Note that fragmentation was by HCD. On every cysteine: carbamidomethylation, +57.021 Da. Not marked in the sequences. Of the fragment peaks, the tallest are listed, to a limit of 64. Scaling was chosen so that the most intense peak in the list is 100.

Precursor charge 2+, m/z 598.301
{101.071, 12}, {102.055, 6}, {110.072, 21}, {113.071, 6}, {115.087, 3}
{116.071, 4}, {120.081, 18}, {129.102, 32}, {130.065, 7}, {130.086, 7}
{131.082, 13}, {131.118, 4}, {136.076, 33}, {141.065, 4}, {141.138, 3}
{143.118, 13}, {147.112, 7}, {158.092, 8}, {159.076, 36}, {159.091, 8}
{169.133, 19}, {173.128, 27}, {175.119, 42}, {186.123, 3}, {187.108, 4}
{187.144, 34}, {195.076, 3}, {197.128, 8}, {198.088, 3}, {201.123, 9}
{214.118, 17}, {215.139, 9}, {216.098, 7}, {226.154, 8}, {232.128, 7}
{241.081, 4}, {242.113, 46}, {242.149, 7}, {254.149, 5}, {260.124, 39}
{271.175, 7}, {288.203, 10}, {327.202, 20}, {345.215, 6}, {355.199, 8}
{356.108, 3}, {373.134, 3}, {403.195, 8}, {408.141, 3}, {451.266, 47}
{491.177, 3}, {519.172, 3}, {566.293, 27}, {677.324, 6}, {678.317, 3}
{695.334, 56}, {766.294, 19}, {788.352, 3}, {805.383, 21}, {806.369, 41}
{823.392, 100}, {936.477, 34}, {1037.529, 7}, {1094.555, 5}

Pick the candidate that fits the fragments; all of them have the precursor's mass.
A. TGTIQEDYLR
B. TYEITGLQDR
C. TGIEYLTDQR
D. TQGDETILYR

It's A: TGTIQEDYLR.

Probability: 99%
Explained peaks: imm(Q) = 101.07, imm(E) = 102.06, a(2) = 131.08, imm(Y) = 136.08, b(2)-H2O = 141.07, y(1)-NH3 = 158.09, b(2) = 159.08, y(1) = 175.12, TI-CO internal = 187.14, TI-H2O internal = 197.13, TI internal = 215.14, a(3) = 232.13, b(3)-H2O = 242.11, IQ internal = 242.15, b(3) = 260.12, y(2)-NH3 = 271.18, y(2) = 288.20, b(4)-H2O = 355.20, QED internal = 373.13, y(6)-H2O 2+ = 403.20, EDY internal = 408.14, y(3) = 451.27, y(4) = 566.29, y(5)-H2O = 677.32, y(5) = 695.33, y(6)-H2O = 805.38, y(6)-NH3 = 806.37, y(6) = 823.39, y(7) = 936.48, y(8) = 1037.53, y(9) = 1094.56